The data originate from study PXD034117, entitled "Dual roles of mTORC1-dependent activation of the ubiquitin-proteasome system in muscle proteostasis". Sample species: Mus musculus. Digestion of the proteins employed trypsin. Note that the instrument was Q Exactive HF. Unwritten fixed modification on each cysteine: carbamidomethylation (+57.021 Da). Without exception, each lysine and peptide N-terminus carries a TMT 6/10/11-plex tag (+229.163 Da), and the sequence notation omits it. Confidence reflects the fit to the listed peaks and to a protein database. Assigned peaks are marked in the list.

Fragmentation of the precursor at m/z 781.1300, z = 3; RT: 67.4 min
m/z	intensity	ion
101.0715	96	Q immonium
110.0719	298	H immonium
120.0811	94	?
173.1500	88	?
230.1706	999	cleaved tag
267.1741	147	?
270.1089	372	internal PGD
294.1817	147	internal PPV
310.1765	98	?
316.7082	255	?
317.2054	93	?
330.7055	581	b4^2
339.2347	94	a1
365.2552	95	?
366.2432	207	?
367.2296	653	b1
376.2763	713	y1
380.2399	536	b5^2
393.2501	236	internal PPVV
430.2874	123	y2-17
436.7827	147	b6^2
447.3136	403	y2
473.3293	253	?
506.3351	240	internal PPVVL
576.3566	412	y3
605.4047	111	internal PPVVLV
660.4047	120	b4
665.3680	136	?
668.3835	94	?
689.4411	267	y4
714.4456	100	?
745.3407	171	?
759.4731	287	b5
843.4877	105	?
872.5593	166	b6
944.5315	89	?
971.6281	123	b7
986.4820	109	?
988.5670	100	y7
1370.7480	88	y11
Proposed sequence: HPPVVLVPGDLGNQLEAK, probability 0.99
Mods: only the fixed ones | Formula: C101[13C]8H179N25[15N]2O29 | Calculated monoisotopic mass: 2340.3571 Da | Intensity explained: 77% | Species: Mus musculus | Neutral mass: 2340.368 Da | Order not shown by the fragments: P2-V4, P8-L11, G12-Q14